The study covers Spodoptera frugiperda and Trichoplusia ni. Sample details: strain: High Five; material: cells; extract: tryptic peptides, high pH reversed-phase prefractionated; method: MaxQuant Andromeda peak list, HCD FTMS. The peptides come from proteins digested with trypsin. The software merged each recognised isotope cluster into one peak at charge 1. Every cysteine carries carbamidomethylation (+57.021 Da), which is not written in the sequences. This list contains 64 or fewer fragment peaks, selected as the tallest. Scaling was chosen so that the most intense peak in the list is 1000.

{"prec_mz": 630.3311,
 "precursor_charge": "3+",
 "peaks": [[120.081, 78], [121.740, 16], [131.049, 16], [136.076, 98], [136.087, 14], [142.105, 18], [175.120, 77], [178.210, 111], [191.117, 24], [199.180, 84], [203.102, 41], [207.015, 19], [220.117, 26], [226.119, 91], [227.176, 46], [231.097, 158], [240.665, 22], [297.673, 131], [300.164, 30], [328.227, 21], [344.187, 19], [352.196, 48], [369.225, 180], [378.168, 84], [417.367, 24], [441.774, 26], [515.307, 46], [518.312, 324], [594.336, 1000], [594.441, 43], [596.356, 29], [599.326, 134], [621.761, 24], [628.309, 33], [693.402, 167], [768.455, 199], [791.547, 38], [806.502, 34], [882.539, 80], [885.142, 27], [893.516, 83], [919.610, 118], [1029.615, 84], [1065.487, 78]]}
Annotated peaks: y1+ (175.120); y3+ (369.225); y5+ (594.336); y5++ (297.673); y6+ (693.402); y7+ (806.502); y8+ (893.516); b2+ (227.176); y3-NH3+ (352.196); b9-H2O+ (1065.487); a2+ (199.180); a3+ (328.227); internal ET-CO (203.102); internal PQ (226.119); internal ET (231.097); internal ETF (378.168); Imm-F (120.081); Imm-Y (136.076)
Peptide candidates: {"LLETFNYDSIVPQPPR": "90%"}
Modified residues: none
Error: -0.8 ppm
Backbone bonds with an ion: 7 of 15
Source protein: Sex-determining region Y protein (LOC113501360, A0A7E5WC57)
Location: 23-38
Species: Trichoplusia ni
Order not shown by the fragments: E3-D8, P12-Q13